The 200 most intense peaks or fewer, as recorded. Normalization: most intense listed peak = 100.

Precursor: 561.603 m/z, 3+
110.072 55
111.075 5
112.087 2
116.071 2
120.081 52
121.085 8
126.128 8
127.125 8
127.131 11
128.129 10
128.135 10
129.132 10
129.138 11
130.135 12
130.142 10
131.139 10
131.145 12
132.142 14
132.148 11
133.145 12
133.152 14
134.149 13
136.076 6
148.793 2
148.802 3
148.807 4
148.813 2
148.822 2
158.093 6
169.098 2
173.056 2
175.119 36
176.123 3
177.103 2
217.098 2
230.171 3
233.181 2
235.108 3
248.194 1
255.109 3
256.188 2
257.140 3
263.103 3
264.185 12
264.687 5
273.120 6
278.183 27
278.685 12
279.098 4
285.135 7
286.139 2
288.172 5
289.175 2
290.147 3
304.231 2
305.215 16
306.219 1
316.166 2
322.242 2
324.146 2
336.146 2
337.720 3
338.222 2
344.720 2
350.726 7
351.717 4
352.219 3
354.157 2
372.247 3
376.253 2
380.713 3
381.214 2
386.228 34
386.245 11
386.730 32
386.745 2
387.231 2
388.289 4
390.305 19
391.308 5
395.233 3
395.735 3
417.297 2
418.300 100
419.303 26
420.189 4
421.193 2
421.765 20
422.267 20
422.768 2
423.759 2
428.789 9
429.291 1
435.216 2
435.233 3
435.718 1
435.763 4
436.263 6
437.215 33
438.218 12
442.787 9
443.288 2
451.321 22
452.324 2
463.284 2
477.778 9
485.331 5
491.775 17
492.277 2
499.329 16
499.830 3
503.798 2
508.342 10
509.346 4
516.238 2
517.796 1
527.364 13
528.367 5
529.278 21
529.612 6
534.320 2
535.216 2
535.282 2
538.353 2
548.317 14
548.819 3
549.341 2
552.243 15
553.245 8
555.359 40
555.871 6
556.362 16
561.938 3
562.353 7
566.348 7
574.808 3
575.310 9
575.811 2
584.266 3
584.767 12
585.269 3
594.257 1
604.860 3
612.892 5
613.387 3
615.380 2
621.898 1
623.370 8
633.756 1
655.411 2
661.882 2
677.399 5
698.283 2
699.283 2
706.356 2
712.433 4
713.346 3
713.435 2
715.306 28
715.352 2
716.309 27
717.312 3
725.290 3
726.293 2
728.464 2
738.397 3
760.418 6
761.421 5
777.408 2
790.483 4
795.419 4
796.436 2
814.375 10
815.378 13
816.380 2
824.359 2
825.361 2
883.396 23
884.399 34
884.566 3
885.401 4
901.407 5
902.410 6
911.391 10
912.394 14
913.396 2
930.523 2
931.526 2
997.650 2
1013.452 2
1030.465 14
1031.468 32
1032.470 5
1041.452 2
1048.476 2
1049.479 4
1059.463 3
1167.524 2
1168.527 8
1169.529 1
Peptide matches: {"(tmtpro)-LHFS(ph)VYDFDR": 0.99}
Mods: a TMTpro tag on the N-terminus and phosphorylation on S4
Elemental formula: C69[13C]7H109N16[15N]2O23P
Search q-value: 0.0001
Precursor neutral mass: 1681.787 Da
Residues whose order the peaks leave open: none
Fragment ions: 175.12 (y1), 290.15 (y2), 437.22 (y3), 552.24 (y4), 715.31 (y5), 814.38 (y6), 418.30 (b1), 555.36 (b2), 278.18 (b2^2), 351.72 (b3^2), 435.22 (b4^2), 158.09 (y1-17), 273.12 (y2-17), 420.19 (y3-17), 535.22 (y4-17), 698.28 (y5-17), 883.40 (y7-98), 1030.47 (y8-98), 1167.52 (y9-98), 584.27 (y9-98^2), 386.23 (b4-98^2), 435.76 (b5-98^2), 574.81 (b7-98^2), 390.31 (a1), 527.36 (a2), 235.11 (int DF-28), 257.14 (int HF-28), 263.10 (int DF), 279.10 (int YD), 285.14 (int HF), 110.07 (Imm-H), 112.09 (Imm-R-17), 120.08 (Imm-F), 136.08 (Imm-Y), 305.22 (intact tag), 126.13 (reporter ion), 127.13 (reporter ion), 127.13 (reporter ion), 128.13 (reporter ion), 128.14 (reporter ion), 129.13 (reporter ion), 129.14 (reporter ion), 130.14 (reporter ion), 130.14 (reporter ion), 131.14 (reporter ion), 131.15 (reporter ion), 132.14 (reporter ion), 132.15 (reporter ion), 133.15 (reporter ion), 133.15 (reporter ion), 134.15 (reporter ion), 111.08 (Imm-H M+1), 121.09 (Imm-F M+1), 176.12 (y1 M+1), 278.69 (b2^2 M+1), 286.14 (int HF M+1), 306.22 (intact tag M+1), 352.22 (b3^2 M+1), 386.73 (b4-98^2 M+1), 387.23 (b4-98^2 M+2), 391.31 (a1 M+1), 419.30 (b1 M+1), 421.19 (y3-17 M+1), 435.72 (b4^2 M+1), 438.22 (y3 M+1), 528.37 (a2 M+1), 553.25 (y4 M+1), 556.36 (b2 M+1)

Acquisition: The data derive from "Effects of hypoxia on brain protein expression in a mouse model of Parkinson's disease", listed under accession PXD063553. The sample was prepared from Mus musculus. The sample: strain: C57BL/6J; material: substantia nigra; extract: phosphopeptide enrichment (Fe-NTA); method: TMTpro multiplex, Orbitrap LC-MS/MS; mixed conditions: alpha-synuclein monomer or preformed fibril injection, normoxia (21% oxygen) or hypoxia (11% oxygen). Protease: trypsin. The method of fragmentation was HCD.